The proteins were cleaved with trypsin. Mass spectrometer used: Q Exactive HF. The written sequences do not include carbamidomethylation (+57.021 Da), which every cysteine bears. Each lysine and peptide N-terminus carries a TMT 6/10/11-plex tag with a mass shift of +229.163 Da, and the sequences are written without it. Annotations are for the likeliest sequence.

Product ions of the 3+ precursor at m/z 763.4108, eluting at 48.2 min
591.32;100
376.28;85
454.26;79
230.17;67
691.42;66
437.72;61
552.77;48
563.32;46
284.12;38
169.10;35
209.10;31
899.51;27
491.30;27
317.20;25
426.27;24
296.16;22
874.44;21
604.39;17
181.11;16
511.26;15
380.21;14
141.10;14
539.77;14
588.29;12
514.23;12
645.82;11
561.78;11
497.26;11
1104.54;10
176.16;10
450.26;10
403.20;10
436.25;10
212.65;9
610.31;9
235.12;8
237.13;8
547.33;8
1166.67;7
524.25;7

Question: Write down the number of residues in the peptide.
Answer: 17 residues in total.

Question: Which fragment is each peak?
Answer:
b3 591.32
y1 376.28
b2 454.26
cleaved tag 230.17
y4 691.42
b6^2 437.72
b8-18^2 552.77
a3 563.32
internal-PAD 284.12
internal-PA 169.10
internal-HA 209.10
y6 899.51
y2 491.30
b1 317.20
a2 426.27
b3^2 296.16
b6 874.44
y3 604.39
internal-HA-28 181.11
b7^2 511.26
b5^2 380.21
internal-PA-28 141.10
b10^2 645.82
b8^2 561.78
b8-18 1104.54
y6^2 450.26
b2-18 436.25
b9^2 610.31
internal-HP 235.12
internal-VH 237.13
y9 1166.67

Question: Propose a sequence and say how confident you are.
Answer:
1. SHHPADFTPAVHASLDK: 99%

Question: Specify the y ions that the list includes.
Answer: y1, y2, y3, y4, y6 and y9.